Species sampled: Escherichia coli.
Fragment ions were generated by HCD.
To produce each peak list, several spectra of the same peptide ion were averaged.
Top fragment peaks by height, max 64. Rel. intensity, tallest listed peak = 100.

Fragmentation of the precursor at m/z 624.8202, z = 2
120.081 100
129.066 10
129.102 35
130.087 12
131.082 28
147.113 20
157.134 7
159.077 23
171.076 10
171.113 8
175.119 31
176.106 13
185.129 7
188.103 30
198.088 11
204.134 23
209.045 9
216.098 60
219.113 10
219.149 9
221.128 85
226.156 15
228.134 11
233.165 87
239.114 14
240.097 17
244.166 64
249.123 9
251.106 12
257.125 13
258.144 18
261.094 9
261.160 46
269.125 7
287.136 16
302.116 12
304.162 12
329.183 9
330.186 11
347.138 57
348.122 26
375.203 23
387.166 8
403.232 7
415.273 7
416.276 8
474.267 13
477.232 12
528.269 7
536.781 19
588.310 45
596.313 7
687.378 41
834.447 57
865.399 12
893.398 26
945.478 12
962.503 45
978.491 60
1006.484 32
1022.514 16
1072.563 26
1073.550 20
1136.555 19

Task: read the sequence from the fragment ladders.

Precursor m/z 624.8202, charge 2+, neutral mass 1247.626 Da.

The y ladder begins at 19.018 (water plus a proton) and is read from the C-terminus:
y1 175.119: +156.101 = R
y2 304.162: +129.043 = E
y3 403.232: +99.070 = V
y4 474.267: +71.035 = A
y5 588.310: +114.043 = N
y6 687.378: +99.068 = V
y7 834.447: +147.069 = F
y8 962.503: +128.056 = Q
MH+ exceeds the last y ion by 286.13, corresponding to unidentified residues

From a start of one proton (1.007), the b ions read from the N-terminal end:
b2 159.077: +158.070 = a gap that may be A + S, or G + T (this step gives no order)
b3 287.136: +128.059 = Q
b? 945.478: +658.342 = unidentified residues
The whole peptide (MH+ - H2O) lies 285.14 above the last b ion, matching a gap that may be E + R, or V + W (this step gives no order)

What the steps support is [gap 158.070]QQFVNAVER; they leave the rest open.

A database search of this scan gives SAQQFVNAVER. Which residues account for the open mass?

The gap of 158.070 is SA, calculated 158.069.
Its calculated mass is 1247.626 Da, and the precursor gives 1247.626.

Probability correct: 0.99
Interpreted peaks: 175.119 = y1 +R; 304.162 = y2 +E; 403.232 = y3 +V; 474.267 = y4 +A; 588.310 = y5 +N; 687.378 = y6 +V; 834.447 = y7 +F; 962.503 = y8 +Q; 159.077 = b2 +SA; 287.136 = b3 +Q; 945.478 = b9; 1072.563 = y9-H2O; 536.781 = y9-H2O^2+; 269.125 = b3-H2O; 131.082 = a2; 375.203 = int QFV; 120.081 = imm. F; 1073.550 = y9-H2O isotope